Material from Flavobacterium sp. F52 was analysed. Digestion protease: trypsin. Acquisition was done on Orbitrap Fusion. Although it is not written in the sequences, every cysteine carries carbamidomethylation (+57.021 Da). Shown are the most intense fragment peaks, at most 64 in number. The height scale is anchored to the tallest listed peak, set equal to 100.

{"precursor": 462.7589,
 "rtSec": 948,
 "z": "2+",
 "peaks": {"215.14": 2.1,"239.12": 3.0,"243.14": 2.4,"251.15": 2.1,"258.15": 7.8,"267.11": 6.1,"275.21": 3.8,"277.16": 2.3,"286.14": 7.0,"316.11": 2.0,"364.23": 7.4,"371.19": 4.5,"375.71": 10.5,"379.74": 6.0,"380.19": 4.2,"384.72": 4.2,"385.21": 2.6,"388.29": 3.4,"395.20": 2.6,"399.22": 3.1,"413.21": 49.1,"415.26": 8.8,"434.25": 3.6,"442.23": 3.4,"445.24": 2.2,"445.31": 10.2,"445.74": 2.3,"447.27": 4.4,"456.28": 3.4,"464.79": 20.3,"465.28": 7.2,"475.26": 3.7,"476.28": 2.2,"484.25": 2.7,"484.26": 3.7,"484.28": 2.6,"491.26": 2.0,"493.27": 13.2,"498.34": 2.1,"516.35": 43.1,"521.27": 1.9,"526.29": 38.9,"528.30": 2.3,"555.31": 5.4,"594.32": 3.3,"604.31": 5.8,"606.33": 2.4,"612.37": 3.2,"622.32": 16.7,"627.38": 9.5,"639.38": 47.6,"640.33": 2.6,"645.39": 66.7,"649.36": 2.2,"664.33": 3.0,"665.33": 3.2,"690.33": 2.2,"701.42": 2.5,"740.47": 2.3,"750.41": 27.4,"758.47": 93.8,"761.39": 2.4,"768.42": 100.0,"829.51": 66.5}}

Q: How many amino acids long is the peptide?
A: It contains 8 residues.

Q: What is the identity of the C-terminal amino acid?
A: It is lysine (K).

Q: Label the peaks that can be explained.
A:
413.21 → y3
526.29 → y4
639.38 → y5
768.42 → y6
384.72 → y6 2+
434.25 → y7 2+
286.14 → b3
399.22 → b4
649.36 → b6
395.20 → y3-H2O
750.41 → y6-H2O
375.71 → y6-H2O 2+
258.15 → a3
364.23 → LIH internal
380.19 → IHE internal
493.27 → ELIH internal

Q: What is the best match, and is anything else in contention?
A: GVELIHEK, probability 0.99

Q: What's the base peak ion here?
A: m/z 768.42 is due to y6, that is, the last 6 residues (ELIHEK), charge 1+.

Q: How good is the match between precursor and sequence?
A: The error is -4.7 ppm, given a calculated m/z of 462.7611.

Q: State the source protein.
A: Protein GrpE (grpE, A0A246GCC4, Flavobacterium columnare), residues 106 to 113 (shared; other genes: 1).

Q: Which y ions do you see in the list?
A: y3, y4, y5, y6 and y7.